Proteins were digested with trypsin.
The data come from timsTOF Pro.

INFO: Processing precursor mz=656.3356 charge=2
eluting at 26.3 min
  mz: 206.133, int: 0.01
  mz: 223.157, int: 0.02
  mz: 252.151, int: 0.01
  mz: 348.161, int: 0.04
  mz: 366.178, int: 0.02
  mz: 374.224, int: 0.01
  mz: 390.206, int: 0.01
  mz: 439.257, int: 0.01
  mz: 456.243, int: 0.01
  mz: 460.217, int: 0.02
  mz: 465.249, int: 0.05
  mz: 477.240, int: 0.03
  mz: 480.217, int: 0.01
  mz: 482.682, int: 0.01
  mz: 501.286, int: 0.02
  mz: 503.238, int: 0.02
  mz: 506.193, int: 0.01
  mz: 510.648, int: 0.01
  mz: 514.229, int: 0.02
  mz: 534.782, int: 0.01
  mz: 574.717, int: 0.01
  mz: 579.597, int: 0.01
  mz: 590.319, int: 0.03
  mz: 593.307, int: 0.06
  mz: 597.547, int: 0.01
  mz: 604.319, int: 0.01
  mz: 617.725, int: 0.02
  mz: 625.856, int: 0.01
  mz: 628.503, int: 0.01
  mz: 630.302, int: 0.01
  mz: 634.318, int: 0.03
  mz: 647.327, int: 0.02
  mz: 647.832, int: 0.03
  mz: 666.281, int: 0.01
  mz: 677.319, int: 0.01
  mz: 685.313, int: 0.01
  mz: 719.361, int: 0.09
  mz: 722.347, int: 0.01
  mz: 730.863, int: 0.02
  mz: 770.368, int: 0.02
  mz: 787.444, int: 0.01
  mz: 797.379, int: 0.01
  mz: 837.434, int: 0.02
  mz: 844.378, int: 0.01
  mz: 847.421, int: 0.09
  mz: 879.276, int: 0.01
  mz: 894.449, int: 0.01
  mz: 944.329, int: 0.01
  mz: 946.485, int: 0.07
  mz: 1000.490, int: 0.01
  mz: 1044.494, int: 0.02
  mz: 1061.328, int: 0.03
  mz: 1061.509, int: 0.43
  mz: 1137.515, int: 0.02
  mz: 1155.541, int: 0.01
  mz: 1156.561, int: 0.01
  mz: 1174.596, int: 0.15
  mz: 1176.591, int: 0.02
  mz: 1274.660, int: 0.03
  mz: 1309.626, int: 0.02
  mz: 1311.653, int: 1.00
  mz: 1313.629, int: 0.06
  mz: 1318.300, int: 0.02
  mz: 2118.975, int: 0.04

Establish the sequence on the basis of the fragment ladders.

The precursor ion at m/z 656.3356 carries charge 2+, so its neutral mass is 1310.657 Da.

y ions: C-terminus first, starting mass water plus a proton (19.018):
y(n) 390.206: +371.188 = residues not identified by this step
y(n) 477.240: +87.034 = S
y(n) 590.319: +113.079 = L/I
y(n) 719.361: +129.042 = E
y(n) 847.421: +128.060 = Q
y(n) 946.485: +99.064 = V
y(n) 1061.509: +115.024 = D
y(n) 1174.596: +113.087 = L/I
How far from the last y ion to MH+? 137.07 = H

Here is the b series, read from the N-terminus and starting from a proton (1.007):
b(n) 366.178: +365.171 = residues not identified by this step
b(n) 465.249: +99.071 = V
b(n) 593.307: +128.058 = Q
b(n) 722.347: +129.040 = E

That gives HLDVQELS[371.188]; these steps do not settle the rest. L is written for L/I.

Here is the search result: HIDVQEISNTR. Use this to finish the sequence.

NTR weighs 371.192, for the gap of 371.188.
Its calculated mass is 1310.658 Da, and the precursor gives 1310.657.

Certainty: 99%
Fragment matches:
a2: 223.157
b3-H2O: 348.161
b3: 366.178
y3: 390.206
internal-IDVQ: 456.243
y4-NH3: 460.217
b4: 465.249
y4: 477.240
y5: 590.319
b5: 593.307
precursor-H2O(2+): 647.327
precursor-NH3(2+): 647.832
y6: 719.361
b6: 722.347
y7: 847.421
y8: 946.485
y9-NH3: 1044.494
y9: 1061.509
y10: 1174.596
precursor: 1311.653